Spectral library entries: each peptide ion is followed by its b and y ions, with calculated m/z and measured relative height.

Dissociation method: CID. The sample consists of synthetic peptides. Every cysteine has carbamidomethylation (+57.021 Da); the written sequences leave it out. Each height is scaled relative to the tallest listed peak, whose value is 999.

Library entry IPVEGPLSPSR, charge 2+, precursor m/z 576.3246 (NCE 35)
1038.56 | 40 = y10
941.51 | 180 = y9
842.44 | 300 = y8
793.45 | 10 = b8
713.39 | 340 = y7
706.41 | 20 = b7
656.37 | 170 = y6
559.32 | 20 = y5
519.78 | 999 = y10 2+
496.28 | 50 = b5
471.26 | 20 = y9 2+
446.24 | 60 = y4
439.26 | 90 = b4
359.20 | 80 = y3
310.21 | 30 = b3
211.14 | 40 = b2

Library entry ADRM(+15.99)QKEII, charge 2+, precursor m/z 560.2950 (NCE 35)
875.40 | 100 = b7
746.36 | 140 = b6
618.27 | 100 = b5
502.32 | 30 = y4
494.75 | 999 = b8 2+
490.21 | 50 = b4
467.26 | 200 = y7 2+
438.21 | 340 = b7 2+
374.23 | 120 = y3
343.17 | 20 = b3
245.19 | 60 = y2

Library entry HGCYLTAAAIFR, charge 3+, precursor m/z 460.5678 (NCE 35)
945.42 | 44 = b9
874.39 | 59 = b8
803.35 | 176 = b7
749.43 | 206 = y7
732.31 | 132 = b6
648.38 | 220 = y6
631.27 | 176 = b5
603.29 | 103 = b11 2+
577.35 | 735 = y5
529.76 | 485 = b10 2+
518.18 | 162 = b4
506.31 | 911 = y4
473.22 | 455 = b9 2+
437.70 | 999 = b8 2+
435.27 | 676 = y3
402.18 | 514 = b7 2+
375.22 | 235 = y7 2+
366.66 | 353 = b6 2+
324.70 | 191 = y6 2+
322.19 | 353 = y2
316.14 | 176 = b5 2+
289.18 | 103 = y5 2+
253.66 | 44 = y4 2+
175.12 | 29 = y1

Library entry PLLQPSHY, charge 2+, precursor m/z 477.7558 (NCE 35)
857.45 | 120 = y7
773.43 | 579 = b7
744.37 | 999 = y6
636.37 | 70 = b6
631.28 | 140 = y5
549.34 | 20 = b5
503.22 | 859 = y4
452.29 | 430 = b4
429.23 | 30 = y7 2+
406.17 | 70 = y3
387.22 | 400 = b7 2+
372.69 | 160 = y6 2+
324.23 | 230 = b3
319.14 | 110 = y2
211.14 | 509 = b2
182.08 | 769 = y1

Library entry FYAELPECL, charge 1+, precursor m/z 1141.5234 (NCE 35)
1010.43 | 410 = b8
994.46 | 10 = y8
850.40 | 70 = b7
831.39 | 70 = y7
760.35 | 40 = y6
721.36 | 20 = b6
631.31 | 140 = y5
624.30 | 80 = b5
518.23 | 999 = y4
511.22 | 10 = b4

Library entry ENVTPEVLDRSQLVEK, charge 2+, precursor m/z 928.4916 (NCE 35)
1709.87 | 131 = b15
1580.83 | 368 = b14
1513.82 | 105 = y13
1481.76 | 184 = b13
1412.77 | 894 = y12
1368.68 | 131 = b12
1315.72 | 53 = y11
1240.62 | 53 = b11
1186.68 | 131 = y10
1153.58 | 105 = b10
1087.61 | 263 = y9
997.48 | 158 = b9
974.53 | 131 = y8
882.46 | 158 = b8
863.97 | 631 = y15 2+
859.50 | 710 = y7
855.44 | 131 = b15 2+
806.95 | 184 = y14 2+
790.92 | 131 = b14 2+
769.37 | 105 = b7
757.41 | 289 = y13 2+
741.38 | 105 = b13 2+
706.89 | 999 = y12 2+
703.40 | 105 = y6
684.84 | 79 = b12 2+
670.30 | 26 = b6
620.81 | 26 = b11 2+
616.37 | 26 = y5
593.84 | 53 = y10 2+
544.31 | 26 = y9 2+
488.31 | 79 = y4
444.21 | 79 = b4
375.22 | 158 = y3
343.16 | 79 = b3
276.16 | 53 = y2

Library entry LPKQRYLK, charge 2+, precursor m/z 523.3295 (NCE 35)
932.57 | 40 = y7
899.55 | 120 = b7
835.51 | 140 = y6
786.46 | 60 = b6
707.42 | 210 = y5
623.40 | 40 = b5
579.36 | 60 = y4
467.30 | 999 = b4
450.28 | 300 = b7 2+
423.26 | 40 = y3
418.26 | 559 = y6 2+
393.73 | 170 = b6 2+
354.21 | 60 = y5 2+
339.24 | 40 = b3
260.20 | 10 = y2
211.14 | 30 = b2

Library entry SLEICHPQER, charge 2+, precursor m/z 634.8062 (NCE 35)
1094.49 | 160 = b9
1068.49 | 70 = y8
965.45 | 20 = b8
939.45 | 150 = y7
837.39 | 20 = b7
826.36 | 509 = y6
740.34 | 430 = b6
666.33 | 689 = y5
603.28 | 100 = b5
591.29 | 140 = y9 2+
547.75 | 20 = b9 2+
534.75 | 220 = y8 2+
529.27 | 999 = y4
470.23 | 290 = y7 2+
443.25 | 110 = b4
432.22 | 30 = y3
413.68 | 50 = y6 2+
333.67 | 40 = y5 2+
330.17 | 190 = b3
304.16 | 30 = y2
201.12 | 80 = b2

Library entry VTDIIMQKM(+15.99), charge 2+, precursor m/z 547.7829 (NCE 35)
995.49 | 50 = y8
929.51 | 310 = b8
894.44 | 470 = y7
801.42 | 210 = b7
779.42 | 180 = y6
673.36 | 190 = b6
666.33 | 999 = y5
553.25 | 250 = y4
498.25 | 110 = y8 2+
465.26 | 50 = b8 2+
447.72 | 40 = y7 2+
429.23 | 480 = b4
422.21 | 290 = y3
390.21 | 10 = y6 2+
333.67 | 10 = y5 2+
316.15 | 310 = b3
294.15 | 310 = y2
277.13 | 30 = y4 2+
201.12 | 180 = b2
166.05 | 130 = y1

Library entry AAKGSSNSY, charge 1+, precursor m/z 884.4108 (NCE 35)
813.37 | 70 = y8
742.34 | 999 = y7
703.34 | 300 = b8
616.30 | 210 = b7
614.24 | 130 = y6
557.22 | 20 = y5
502.26 | 100 = b6
470.19 | 10 = y4
415.23 | 120 = b5
328.20 | 40 = b4
271.18 | 20 = b3

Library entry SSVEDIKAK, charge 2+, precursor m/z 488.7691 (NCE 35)
830.43 | 130 = b8
802.47 | 360 = y7
759.39 | 30 = b7
703.40 | 999 = y6
631.29 | 100 = b6
574.36 | 559 = y5
518.21 | 120 = b5
459.33 | 290 = y4
445.25 | 330 = y8 2+
415.72 | 40 = b8 2+
403.18 | 110 = b4
401.74 | 999 = y7 2+
352.20 | 20 = y6 2+
346.24 | 120 = y3
274.14 | 60 = b3
230.17 | 10 = y4 2+
218.15 | 110 = y2
175.07 | 110 = b2
147.11 | 90 = y1

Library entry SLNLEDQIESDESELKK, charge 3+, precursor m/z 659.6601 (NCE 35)
888.93 | 999 = y15 2+
831.91 | 190 = y14 2+
775.37 | 270 = y13 2+
710.84 | 90 = y12 2+
557.29 | 10 = b5
428.25 | 30 = b4
315.17 | 30 = b3
201.12 | 40 = b2

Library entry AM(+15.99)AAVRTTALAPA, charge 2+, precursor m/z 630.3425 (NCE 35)
1073.58 | 999 = b11
1041.61 | 20 = y11
1002.54 | 400 = b10
970.57 | 30 = y10
899.53 | 20 = y9
889.46 | 60 = b9
818.42 | 50 = b8
800.46 | 20 = y8
717.37 | 30 = b7
644.36 | 10 = y7
616.32 | 90 = b6
594.82 | 160 = y12 2+
585.82 | 849 = b12 2+
543.31 | 20 = y6
537.29 | 260 = b11 2+
521.31 | 40 = y11 2+
501.77 | 100 = b10 2+
485.79 | 40 = y10 2+
460.22 | 20 = b5
442.27 | 60 = y5
371.23 | 30 = y4
361.15 | 20 = b4
258.14 | 170 = y3
187.11 | 180 = y2

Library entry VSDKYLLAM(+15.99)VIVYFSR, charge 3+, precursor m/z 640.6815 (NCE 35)
1249.69 | 20 = b11
1136.60 | 160 = b10
1037.53 | 130 = b9
1030.54 | 30 = y8
910.98 | 30 = y15 2+
890.50 | 120 = b8
883.50 | 170 = y7
873.46 | 110 = b15 2+
867.47 | 100 = y14 2+
829.95 | 190 = b14 2+
819.46 | 150 = b7
784.44 | 490 = y6
756.41 | 280 = b13 2+
745.91 | 30 = y12 2+
706.38 | 110 = b6
674.88 | 609 = b12 2+
671.35 | 999 = y5
664.38 | 30 = y11 2+
625.35 | 559 = b11 2+
607.83 | 80 = y10 2+
593.29 | 60 = b5
572.28 | 749 = y4
568.80 | 979 = b10 2+
551.29 | 150 = y9 2+
519.27 | 400 = b9 2+
515.77 | 170 = y8 2+
445.75 | 30 = b8 2+
442.26 | 40 = y7 2+
430.23 | 40 = b4
410.23 | 70 = b7 2+
409.22 | 260 = y3
392.72 | 70 = y6 2+
336.18 | 20 = y5 2+
302.13 | 10 = b3
262.15 | 60 = y2